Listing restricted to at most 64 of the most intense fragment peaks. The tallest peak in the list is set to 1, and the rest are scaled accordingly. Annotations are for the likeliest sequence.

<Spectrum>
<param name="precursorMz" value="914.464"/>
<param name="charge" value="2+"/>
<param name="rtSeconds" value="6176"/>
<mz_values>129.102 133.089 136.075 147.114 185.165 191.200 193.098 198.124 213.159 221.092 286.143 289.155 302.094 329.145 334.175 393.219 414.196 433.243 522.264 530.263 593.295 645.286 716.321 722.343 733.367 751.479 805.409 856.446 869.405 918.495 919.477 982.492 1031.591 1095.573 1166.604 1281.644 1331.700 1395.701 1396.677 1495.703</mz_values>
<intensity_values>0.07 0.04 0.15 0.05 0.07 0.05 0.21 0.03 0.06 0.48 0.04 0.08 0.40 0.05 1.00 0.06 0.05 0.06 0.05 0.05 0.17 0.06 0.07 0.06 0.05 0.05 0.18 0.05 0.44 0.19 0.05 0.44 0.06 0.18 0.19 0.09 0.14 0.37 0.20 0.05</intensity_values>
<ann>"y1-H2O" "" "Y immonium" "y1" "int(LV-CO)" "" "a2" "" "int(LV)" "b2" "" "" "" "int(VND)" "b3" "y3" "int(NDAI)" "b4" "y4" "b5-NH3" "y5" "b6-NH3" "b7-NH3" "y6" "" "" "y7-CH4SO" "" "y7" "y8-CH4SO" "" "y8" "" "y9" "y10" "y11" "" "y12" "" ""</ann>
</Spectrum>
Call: GYLVNDAIIFEAEM(ox)VK
Conf.: 0.99
Mods: oxidation on M14 | Molecular formula: C83H130N18O26S | Matched intensity: 79% | Stretches of unproven order: G1-Y2, M14-V15

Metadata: The analysed material came from Arabidopsis thaliana. Sample conditions: strain: Columbia-0; genotype: wild type. Cleaved with trypsin. How were the spectra acquired? On Q Exactive HF, using HCD.